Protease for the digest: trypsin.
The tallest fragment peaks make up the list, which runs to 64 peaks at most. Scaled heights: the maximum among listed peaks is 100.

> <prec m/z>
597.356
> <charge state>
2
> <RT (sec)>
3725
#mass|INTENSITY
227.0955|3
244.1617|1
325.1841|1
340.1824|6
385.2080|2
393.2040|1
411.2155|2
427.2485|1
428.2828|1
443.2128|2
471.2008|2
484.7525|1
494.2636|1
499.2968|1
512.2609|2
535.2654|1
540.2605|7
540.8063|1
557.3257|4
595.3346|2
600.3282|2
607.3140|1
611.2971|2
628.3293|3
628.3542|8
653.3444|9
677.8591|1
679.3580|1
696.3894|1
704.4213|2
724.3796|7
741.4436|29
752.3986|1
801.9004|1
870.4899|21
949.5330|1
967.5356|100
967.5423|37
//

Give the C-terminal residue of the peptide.
K = lysine.

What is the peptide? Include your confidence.
LIPELAELAPK
Certainty: 99%

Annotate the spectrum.
- 244.1617: y2
- 340.1824: internal IPE
- 427.2485: internal LAEL
- 428.2828: y4
- 443.2128: internal ELAE
- 540.2605: internal PELAE
- 540.8063: y10^2+
- 557.3257: y5
- 628.3542: y6
- 653.3444: internal PELAEL
- 741.4436: y7
- 870.4899: y8
- 949.5330: y9-18
- 967.5423: y9

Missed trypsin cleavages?
No missed sites.